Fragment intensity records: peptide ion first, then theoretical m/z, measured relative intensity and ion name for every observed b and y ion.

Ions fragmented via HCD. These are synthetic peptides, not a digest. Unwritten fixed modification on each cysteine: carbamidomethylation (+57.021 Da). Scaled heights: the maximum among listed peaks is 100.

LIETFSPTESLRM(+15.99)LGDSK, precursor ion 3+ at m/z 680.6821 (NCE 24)
227.175 35 b2+
234.145 8 y2+
356.218 7 b3+
457.266 4 b4+
604.334 2 b5+
666.313 1 y6+
675.340 26 y12++
718.856 23 y13++
792.390 20 y14++
842.914 33 y15++
907.435 100 y16++
963.977 5 y17++

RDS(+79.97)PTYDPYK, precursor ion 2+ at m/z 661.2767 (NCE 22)
147.113 10 y1+
272.135 16 b2+
310.176 4 y2+
407.229 100 y3+
439.134 25 b3+
506.692 2 b8++
522.256 8 y4+
637.234 1 b5+
685.319 3 y5+
800.297 4 b6+
883.420 46 y7+
915.324 90 b7+
1050.418 8 y8+
1175.441 11 b9+

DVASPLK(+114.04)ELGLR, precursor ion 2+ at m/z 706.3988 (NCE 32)
175.119 8 y1+
215.103 41 b2+
286.140 32 b3+
288.203 2 y2+
345.224 13 y3+
373.172 11 b4+
415.248 2 y6++
458.309 8 y4+
470.225 1 b5+
471.790 4 y7++
520.317 89 y8++
563.833 35 y9++
587.351 18 y5+
599.351 6 y10++
825.446 1 b7+
829.489 22 y6+
942.573 14 y7+
1039.626 100 y8+
1126.658 34 y9+
1197.695 25 y10+

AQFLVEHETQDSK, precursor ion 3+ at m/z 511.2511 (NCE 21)
200.103 24 b2+
234.145 5 y2+
347.171 3 b3+
487.215 2 y8++
536.749 7 y9++
593.291 15 y10++
649.804 2 b11++
666.825 100 y11++
730.854 2 y12++

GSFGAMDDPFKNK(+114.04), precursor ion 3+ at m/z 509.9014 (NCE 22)
145.061 19 b2+
261.156 14 y1+
292.129 2 b3+
349.151 5 b4+
374.211 48 y5++
420.188 5 b5+
431.725 8 y6++
489.238 7 y7++
503.294 19 y3+
551.228 2 b6+
554.758 29 y8++
590.277 26 y9++
618.788 100 y10++
650.362 11 y4+
692.322 85 y11++
747.415 32 y5+
781.282 7 b8+
862.442 9 y6+
977.469 16 y7+
1108.509 3 y8+

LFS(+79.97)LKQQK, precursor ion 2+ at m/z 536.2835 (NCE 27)
147.113 43 y1+
261.160 76 b2+
275.171 19 y2+
322.708 5 y5++
403.230 39 y3+
406.207 69 y6++
428.158 26 b3+
479.742 49 y7++
531.325 67 y4+
644.409 70 y5+
669.337 6 b5+
797.396 9 b6+
811.407 100 y6+
925.454 14 b7+
958.476 16 y7+

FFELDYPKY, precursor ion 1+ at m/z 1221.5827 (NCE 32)
295.144 54 b2+
310.176 38 y2+
407.229 100 y3+
424.187 45 b3+
537.271 7 b4+
570.292 33 y4+
652.298 30 b5+
685.319 9 y5+
798.403 7 y6+
815.361 7 b6+

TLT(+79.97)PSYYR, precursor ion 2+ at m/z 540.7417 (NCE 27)
175.119 6 y1+
215.139 36 b2+
338.182 4 y2+
343.169 7 y5++
396.153 22 b3+
490.218 3 y7++
501.246 5 y3+
588.278 11 y4+
685.330 100 y5+
866.344 17 y6+

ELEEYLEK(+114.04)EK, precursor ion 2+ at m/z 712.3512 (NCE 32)
147.113 12 y1+
243.134 44 b2+
276.155 13 y2+
372.177 31 b3+
501.219 15 b4+
518.293 60 y3+
647.336 85 y4+
664.282 7 b5+
760.420 96 y5+
777.367 13 b6+
906.409 7 b7+
923.483 100 y6+
1052.526 67 y7+
1181.568 64 y8+

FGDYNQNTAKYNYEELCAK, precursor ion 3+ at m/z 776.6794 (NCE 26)
147.113 8 y1+
205.097 25 b2+
320.124 42 b3+
378.181 10 y3+
597.230 8 b5+
620.307 20 y5+
659.311 24 y10++
694.829 9 y11++
708.813 17 b12++
745.353 38 y12++
749.350 50 y6+
802.375 47 y13++
866.404 32 y14++
912.413 32 y7+
923.425 77 y15++
1004.957 47 y16++
1026.456 18 y8+
1062.471 69 y17++
1090.981 94 y18++
1091.463 100 b18++
1189.519 22 y9+

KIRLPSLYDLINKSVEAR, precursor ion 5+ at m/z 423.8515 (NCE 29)
175.119 6 y1+
246.156 24 y2+
306.179 4 y8+++
343.873 1 y9+++
345.201 12 y6++
348.232 8 b6++
375.199 16 y3+
398.287 2 b3+
402.222 73 y7++
404.774 46 b7++
458.764 44 y8++
474.267 16 y4+
486.305 22 b8++
511.371 3 b4+
515.306 11 y9++
543.819 100 b9++
547.994 1 b14+++
561.299 59 y5+
572.820 11 y10++
573.321 7 y15+++
600.361 20 b10++
689.394 12 y6+
695.456 3 b6+
803.437 8 y7+
808.540 7 b7+
1086.631 5 b9+